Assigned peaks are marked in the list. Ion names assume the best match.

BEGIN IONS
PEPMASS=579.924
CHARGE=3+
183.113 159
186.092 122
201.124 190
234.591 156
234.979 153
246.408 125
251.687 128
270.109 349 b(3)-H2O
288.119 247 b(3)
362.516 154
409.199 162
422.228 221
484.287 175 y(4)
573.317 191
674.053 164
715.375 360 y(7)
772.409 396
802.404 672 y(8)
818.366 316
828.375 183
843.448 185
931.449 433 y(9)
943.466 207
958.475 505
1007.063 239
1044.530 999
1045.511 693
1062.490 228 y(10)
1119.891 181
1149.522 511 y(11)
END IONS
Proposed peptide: ATDAETSMESGSSSHLK
Assignment confidence: 90%
Other contenders: -
PTMs: none
Elemental formula: C68H112N20O31S
Species: Saccharomyces cerevisiae
Measured neutral mass: 1736.750 Da
Cleavage: one end was not made by the enzyme
Order not shown by the fragments: A1-D3, A4-T6, G11-S13, S14-K17

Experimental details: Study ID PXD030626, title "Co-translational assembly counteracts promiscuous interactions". Source species: Saccharomyces cerevisiae. Recorded for this sample: material: affinity pull-down eluate. Digestion enzyme: trypsin. Recorded on Orbitrap Fusion Lumos. Where isotope peaks gave a fragment's charge, it was converted to its singly charged m/z.